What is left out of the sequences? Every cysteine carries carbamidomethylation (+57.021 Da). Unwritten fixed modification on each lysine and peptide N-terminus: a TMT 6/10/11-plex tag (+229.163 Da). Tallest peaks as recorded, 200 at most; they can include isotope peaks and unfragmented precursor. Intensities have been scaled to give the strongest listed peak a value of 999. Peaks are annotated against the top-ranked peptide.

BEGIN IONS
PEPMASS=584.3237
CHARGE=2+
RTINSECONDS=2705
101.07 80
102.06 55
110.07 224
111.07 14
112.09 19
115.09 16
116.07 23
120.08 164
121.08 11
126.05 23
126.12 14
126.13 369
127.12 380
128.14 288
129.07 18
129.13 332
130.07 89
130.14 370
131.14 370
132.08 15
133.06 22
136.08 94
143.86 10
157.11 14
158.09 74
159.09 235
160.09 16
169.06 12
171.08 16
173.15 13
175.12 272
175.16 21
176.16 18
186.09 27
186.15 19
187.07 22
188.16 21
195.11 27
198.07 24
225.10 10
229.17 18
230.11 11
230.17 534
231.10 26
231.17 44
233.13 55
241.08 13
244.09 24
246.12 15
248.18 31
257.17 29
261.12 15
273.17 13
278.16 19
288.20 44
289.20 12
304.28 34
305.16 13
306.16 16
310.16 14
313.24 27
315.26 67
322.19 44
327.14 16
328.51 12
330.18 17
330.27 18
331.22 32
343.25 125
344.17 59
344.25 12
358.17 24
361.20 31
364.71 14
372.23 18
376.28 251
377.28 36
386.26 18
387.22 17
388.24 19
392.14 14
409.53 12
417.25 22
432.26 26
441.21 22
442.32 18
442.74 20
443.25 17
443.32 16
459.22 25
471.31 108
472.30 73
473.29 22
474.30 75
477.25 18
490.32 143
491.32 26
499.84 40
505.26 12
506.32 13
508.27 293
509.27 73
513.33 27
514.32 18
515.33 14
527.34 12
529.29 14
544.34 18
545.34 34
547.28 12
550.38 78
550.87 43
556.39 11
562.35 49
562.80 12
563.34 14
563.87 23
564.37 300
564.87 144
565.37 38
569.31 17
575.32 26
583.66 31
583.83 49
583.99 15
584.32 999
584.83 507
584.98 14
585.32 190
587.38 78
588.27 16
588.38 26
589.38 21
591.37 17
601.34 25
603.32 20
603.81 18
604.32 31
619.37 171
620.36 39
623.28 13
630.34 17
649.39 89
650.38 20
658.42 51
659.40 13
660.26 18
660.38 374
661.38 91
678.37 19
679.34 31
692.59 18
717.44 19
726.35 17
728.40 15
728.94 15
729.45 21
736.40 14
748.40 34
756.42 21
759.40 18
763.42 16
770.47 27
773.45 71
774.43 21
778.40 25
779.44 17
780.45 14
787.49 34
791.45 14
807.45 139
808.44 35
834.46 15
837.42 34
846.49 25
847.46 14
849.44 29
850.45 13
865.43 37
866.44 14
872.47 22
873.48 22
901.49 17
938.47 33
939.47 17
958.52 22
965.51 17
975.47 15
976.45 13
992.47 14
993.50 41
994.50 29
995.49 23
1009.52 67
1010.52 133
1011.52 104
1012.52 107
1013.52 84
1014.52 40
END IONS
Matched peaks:
  584.32 prec++
  230.17 tag ion
  584.83 prec++ 13C
  127.12 reporter
  660.38 b4
  130.14 reporter
  131.14 reporter
  126.13 reporter
  129.13 reporter
  508.27 y3
  128.14 reporter
  175.12 y1
  159.09 immonium W
  585.32 prec++ 13C2
  120.08 immonium F
  807.45 b5
  661.38 b4 13C
  158.09 y1-NH3
  509.27 y3 13C
  344.17 y2-NH3
  231.17 tag ion 13C
  545.34 b3
  837.42 y6
  331.22 b1
  361.20 y2
  432.26 b2
  575.32 prec-H2O++
  112.09 immonium R-NH3
  160.09 immonium W 13C
  157.11 y1-H2O
  126.12 reporter
  623.28 y4
  527.34 b3-H2O
  121.08 immonium F 13C
Shortlist: {"TTLDFWR": "98%"}
Formula: C52[13C]4H83N12[15N]O14
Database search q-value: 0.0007
Precursor neutral mass: 1166.633 Da
Stretches of unproven order: none

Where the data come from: The sample analysed here came from Rattus norvegicus. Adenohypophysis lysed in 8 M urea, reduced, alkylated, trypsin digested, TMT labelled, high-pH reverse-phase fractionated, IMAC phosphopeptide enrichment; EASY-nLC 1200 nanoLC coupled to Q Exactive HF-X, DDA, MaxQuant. Recorded for this sample: material: adenohypophysis; multiplexed conditions: negative control and GnRH (gonadorelin) treated. Peptides were produced with trypsin as the protease. The fragmentation method was HCD.